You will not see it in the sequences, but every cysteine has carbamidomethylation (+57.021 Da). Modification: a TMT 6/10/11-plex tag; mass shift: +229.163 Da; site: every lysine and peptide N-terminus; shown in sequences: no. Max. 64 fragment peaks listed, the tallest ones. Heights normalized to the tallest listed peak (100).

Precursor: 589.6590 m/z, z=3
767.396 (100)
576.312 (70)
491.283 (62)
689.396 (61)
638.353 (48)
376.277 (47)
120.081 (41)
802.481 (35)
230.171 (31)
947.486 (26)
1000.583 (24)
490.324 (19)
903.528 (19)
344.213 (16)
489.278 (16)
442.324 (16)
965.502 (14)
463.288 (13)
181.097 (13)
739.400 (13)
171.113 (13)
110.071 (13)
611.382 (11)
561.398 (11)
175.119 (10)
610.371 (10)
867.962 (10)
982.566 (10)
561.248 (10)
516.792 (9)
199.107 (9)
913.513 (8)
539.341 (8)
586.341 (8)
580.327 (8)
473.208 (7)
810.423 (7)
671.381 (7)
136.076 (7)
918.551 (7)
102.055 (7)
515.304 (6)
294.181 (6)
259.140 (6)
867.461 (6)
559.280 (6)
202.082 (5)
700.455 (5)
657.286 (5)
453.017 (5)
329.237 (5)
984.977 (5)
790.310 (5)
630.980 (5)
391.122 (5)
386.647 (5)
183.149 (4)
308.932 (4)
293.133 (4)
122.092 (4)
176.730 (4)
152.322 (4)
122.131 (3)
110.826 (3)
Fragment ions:
m/z 175.12: y1 +R
m/z 489.28: y4 +NVT
m/z 576.31: y5 +S
m/z 689.40: y6 +L
m/z 802.48: y7 +L
m/z 903.53: y8 +T
m/z 1000.58: y9 +P
m/z 344.21: b1 +N
m/z 491.28: b2 +F
m/z 638.35: b3 +F
m/z 767.40: b4 +E
m/z 965.50: b6 +PT
m/z 259.14: y2-NH3
m/z 559.28: y5-NH3
m/z 671.38: y6-H2O
m/z 982.57: y9-H2O
m/z 947.49: b6-H2O
m/z 463.29: a2
m/z 739.40: a4
m/z 171.11: PT-CO internal
m/z 181.10: PT-H2O internal
m/z 199.11: PT internal
m/z 202.08: SN internal
m/z 102.06: Imm-E
m/z 120.08: Imm-F
m/z 230.17: whole tag
Proposed sequence: NFFEPTLLSNVTR, very high, 99%
PTMs: only the fixed ones | Molecular formula: C78[13C]4H128N19[15N]O23 | Theoretical neutral mass: 1765.9566 Da | Share of listed intensity explained: 69% | Cleavages seen: 10 of 12 | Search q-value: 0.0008 | Measured neutral mass: 1765.955 Da | Order not shown by the fragments: N10-T12

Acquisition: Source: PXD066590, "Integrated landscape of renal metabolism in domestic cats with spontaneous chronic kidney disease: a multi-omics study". Sample from Felis catus. Sample details: material: kidney medulla. Digestion enzyme: trypsin. Spectra from Orbitrap Fusion Lumos.